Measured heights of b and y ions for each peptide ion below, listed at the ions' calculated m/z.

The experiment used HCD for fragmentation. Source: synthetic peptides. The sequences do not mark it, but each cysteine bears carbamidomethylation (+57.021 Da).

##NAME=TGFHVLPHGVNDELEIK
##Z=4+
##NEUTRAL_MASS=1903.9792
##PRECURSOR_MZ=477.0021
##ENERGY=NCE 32
#mz	Relative	annotation
147.113	64	y(1)
159.076	7	b(2)
251.665	9	y(4)++
260.197	83	y(2)
271.640	1	b(5)++
297.161	4	b(8)+++
306.145	2	b(3)
316.168	6	b(9)+++
328.182	2	b(6)++
376.708	2	b(7)++
387.205	2	b(11)+++
389.239	34	y(3)
425.547	2	b(12)+++
443.204	28	b(4)
445.238	19	b(8)++
473.748	67	b(9)++
502.324	84	y(4)
523.283	19	b(10)++
533.954	6	y(14)+++
542.272	33	b(5)
577.296	4	y(10)++
580.304	38	b(11)++
601.984	5	y(16)+++
625.822	4	y(11)++
631.366	10	y(5)
637.817	100	b(12)++
655.356	34	b(6)
702.339	28	b(13)++
731.899	2	y(13)++
746.393	5	y(6)
752.409	6	b(7)
800.428	2	y(14)++
860.436	6	y(7)
889.468	7	b(8)
946.489	2	b(9)
1016.526	3	y(9)
1045.558	2	b(10)

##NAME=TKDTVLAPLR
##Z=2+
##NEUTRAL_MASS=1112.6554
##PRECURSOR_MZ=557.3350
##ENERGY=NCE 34
#mz	Relative	annotation
175.119	31	y(1)
230.150	25	b(2)
288.203	3	y(2)
345.177	16	b(3)
385.250	16	y(7)++
385.256	16	y(3)
446.225	6	b(4)
456.293	28	y(4)
506.811	10	y(9)++
545.293	7	b(5)
569.377	56	y(5)
668.445	21	y(6)
769.493	35	y(7)
884.520	100	y(8)

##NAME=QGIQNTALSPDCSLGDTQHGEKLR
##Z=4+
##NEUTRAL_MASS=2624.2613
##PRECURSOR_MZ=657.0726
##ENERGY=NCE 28
#mz	Relative	annotation
175.119	3	y(1)
186.087	1	b(2)
288.203	1	y(2)
299.171	3	b(3)
370.214	2	y(6)++
416.298	1	y(3)
427.230	2	b(4)
434.243	1	y(7)++
484.767	3	y(8)++
500.912	1	y(13)+++
541.273	3	b(5)
542.281	3	y(9)++
570.791	15	y(10)++
571.606	100	y(15)+++
600.616	32	y(16)+++
602.362	5	y(5)
627.333	9	y(11)++
638.311	2	y(17)+++
642.321	5	b(6)
670.849	14	y(12)++
713.358	22	b(7)
739.421	3	y(6)
750.865	18	y(13)++
808.378	15	y(14)++
826.442	8	b(8)
856.905	79	y(15)++
867.480	1	y(7)
900.421	29	y(16)++
913.474	6	b(9)
956.963	12	y(17)++
968.527	2	y(8)
992.481	2	y(18)++
1083.554	1	y(9)
1140.576	2	y(10)
1340.692	1	y(12)

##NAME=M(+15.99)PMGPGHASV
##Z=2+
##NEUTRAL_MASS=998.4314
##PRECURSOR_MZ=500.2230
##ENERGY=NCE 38
#mz	Relative	annotation
118.086	30	y(1)
205.118	72	y(2)
245.095	53	b(2)
284.148	6	y(6)++
362.649	64	b(7)++
376.136	37	b(3)
398.167	8	b(8)++
413.214	27	y(4)
426.705	7	y(9)++
470.236	20	y(5)
567.289	43	y(6)
587.232	65	b(6)
624.310	100	y(7)
724.291	9	b(7)
755.350	39	y(8)
852.403	15	y(9)

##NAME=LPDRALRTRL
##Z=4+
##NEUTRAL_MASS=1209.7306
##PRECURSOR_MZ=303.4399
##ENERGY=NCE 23
#mz	Relative	annotation
132.102	1	y(1)
273.180	1	y(4)++
277.158	1	b(5)++
295.863	6	y(7)+++
334.205	3	y(8)+++
360.553	1	b(9)+++
365.240	1	y(6)++
366.556	100	y(9)+++
389.251	1	y(3)
443.291	1	y(7)++
500.804	1	y(8)++

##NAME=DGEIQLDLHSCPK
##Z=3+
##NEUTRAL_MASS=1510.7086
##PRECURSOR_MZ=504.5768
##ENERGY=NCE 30
#mz	Relative	annotation
147.113	13	y(1)
173.056	64	b(2)
244.166	36	y(2)
302.098	96	b(3)
314.647	26	y(5)++
371.189	48	y(6)++
404.196	16	y(3)
415.182	7	b(4)
428.703	35	y(7)++
485.245	94	y(8)++
491.228	53	y(4)
549.274	61	y(9)++
554.767	2	b(10)++
605.816	100	y(10)++
628.287	52	y(5)
670.337	15	y(11)++
698.848	11	y(12)++
741.371	34	y(6)
856.398	68	y(7)
969.482	74	y(8)
1097.541	11	y(9)

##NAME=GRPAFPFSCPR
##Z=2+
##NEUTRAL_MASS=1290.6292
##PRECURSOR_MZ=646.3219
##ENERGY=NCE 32
#mz	Relative	annotation
175.119	19	y(1)
214.130	57	b(2)
272.172	10	y(2)
311.183	9	b(3)
313.674	4	b(6)++
382.181	5	y(6)++
382.220	3	b(4)
455.716	7	y(7)++
519.234	4	y(4)
529.288	17	b(5)
539.761	13	y(9)++
617.811	4	y(10)++
763.356	55	y(6)
773.409	4	b(7)
860.441	10	b(8)
910.424	13	y(7)
981.461	8	y(8)
1020.472	12	b(9)
1078.514	100	y(9)

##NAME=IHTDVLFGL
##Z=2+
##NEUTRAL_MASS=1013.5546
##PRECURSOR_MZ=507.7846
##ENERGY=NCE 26
#mz	Relative	annotation
132.102	70	y(1)
189.123	100	y(2)
251.150	5	b(2)
336.192	30	y(3)
566.293	42	b(5)
679.377	97	b(6)
826.446	60	b(7)
883.467	44	b(8)

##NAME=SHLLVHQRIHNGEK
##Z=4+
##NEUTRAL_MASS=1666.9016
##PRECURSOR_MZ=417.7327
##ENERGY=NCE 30
#mz	Relative	annotation
147.113	31	y(1)
167.092	14	y(3)++
225.098	100	b(2)
233.126	48	y(6)+++
324.523	3	b(8)+++
333.177	73	y(3)
338.182	42	b(3)
344.200	8	b(6)++
349.185	3	y(6)++
373.532	26	y(9)+++
406.555	9	y(10)+++
407.904	8	b(10)+++
408.230	3	b(7)++
427.236	4	y(7)++
444.249	12	y(11)+++
445.918	11	b(11)+++
447.220	11	y(4)
464.925	27	b(12)+++
481.944	18	y(12)+++
486.280	11	b(8)++
491.265	45	y(8)++
507.939	11	b(13)+++
527.630	7	y(13)+++
550.335	10	b(5)
559.794	48	y(9)++
584.279	5	y(5)
609.329	46	y(10)++
611.352	7	b(10)++
665.871	20	y(11)++
697.363	5	y(6)
981.522	5	y(8)

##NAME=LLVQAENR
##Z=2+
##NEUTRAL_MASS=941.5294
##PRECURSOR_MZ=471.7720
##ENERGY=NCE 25
#mz	Relative	annotation
175.119	2	y(1)
227.175	68	b(2)
289.162	7	y(2)
309.154	5	y(5)++
326.244	8	b(3)
358.688	32	y(6)++
415.230	5	y(7)++
418.204	9	y(3)
454.302	2	b(4)
489.242	41	y(4)
525.340	1	b(5)
617.300	70	y(5)
716.369	100	y(6)
829.453	13	y(7)

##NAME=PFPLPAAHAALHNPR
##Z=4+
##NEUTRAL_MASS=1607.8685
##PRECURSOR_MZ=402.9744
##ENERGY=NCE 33
#mz	Relative	annotation
175.119	48	y(1)
245.128	26	b(2)
262.140	7	y(4)++
272.172	21	y(2)
305.835	3	y(8)+++
342.181	9	b(3)
354.201	3	y(6)++
385.544	27	y(11)+++
386.215	28	y(3)
389.720	6	y(7)++
455.265	6	b(4)
458.249	39	y(8)++
493.768	20	y(9)++
523.274	23	y(4)
529.286	21	y(10)++
577.812	100	y(11)++
634.355	13	y(12)++
636.358	20	y(5)
707.395	28	y(6)
778.432	37	y(7)
915.491	7	y(8)
986.528	3	y(9)
1057.565	3	y(10)

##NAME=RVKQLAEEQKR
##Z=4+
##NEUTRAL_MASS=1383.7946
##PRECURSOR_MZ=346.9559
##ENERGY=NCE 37
#mz	Relative	annotation
175.119	100	y(1)
256.177	59	b(2)
303.214	41	y(2)
380.701	20	y(6)++
384.272	49	b(3)
431.272	41	y(3)
560.315	56	y(4)
689.358	34	y(5)
760.395	52	y(6)

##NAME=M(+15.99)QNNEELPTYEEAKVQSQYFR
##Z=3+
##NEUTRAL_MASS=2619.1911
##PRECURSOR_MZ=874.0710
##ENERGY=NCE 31
#mz	Relative	annotation
175.119	5	y(1)
276.101	22	b(2)
322.187	3	y(2)
390.144	8	b(3)
464.238	1	y(7)++
485.251	5	y(3)
504.187	4	b(4)
528.285	4	y(8)++
563.804	5	y(9)++
613.309	3	y(4)
628.325	3	y(10)++
633.230	6	b(5)
692.846	4	y(11)++
700.341	12	y(5)
762.272	5	b(6)
774.378	7	y(12)++
824.902	6	y(13)++
828.400	29	y(6)
873.428	100	y(14)++
875.356	5	b(7)
927.468	31	y(7)
929.970	24	y(15)++
994.492	17	y(16)++
1055.563	13	y(8)
1059.013	7	y(17)++
1116.034	9	y(18)++
1126.600	11	y(9)
1173.056	14	y(19)++
1255.643	9	y(10)
1384.686	6	y(11)
1547.749	2	y(12)
1745.849	5	y(14)

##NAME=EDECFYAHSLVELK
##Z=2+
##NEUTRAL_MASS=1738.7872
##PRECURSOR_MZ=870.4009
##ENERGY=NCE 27
#mz	Relative	annotation
147.113	40	y(1)
245.077	16	b(2)
260.197	78	y(2)
374.119	17	b(3)
389.239	42	y(3)
488.308	23	y(4)
534.150	21	b(4)
601.392	13	y(5)
603.830	3	y(10)++
626.751	7	b(10)++
676.285	13	b(11)++
681.218	18	b(5)
683.845	49	y(11)++
688.424	47	y(6)
740.806	15	b(12)++
748.366	72	y(12)++
797.348	3	b(13)++
805.880	23	y(13)++
825.483	78	y(7)
844.282	13	b(6)
896.520	100	y(8)
915.319	12	b(7)
1052.378	24	b(8)
1059.583	86	y(9)
1139.410	11	b(9)
1206.652	43	y(10)
1252.494	20	b(10)
1351.562	28	b(11)
1366.682	15	y(11)
1480.605	40	b(12)
1593.689	12	b(13)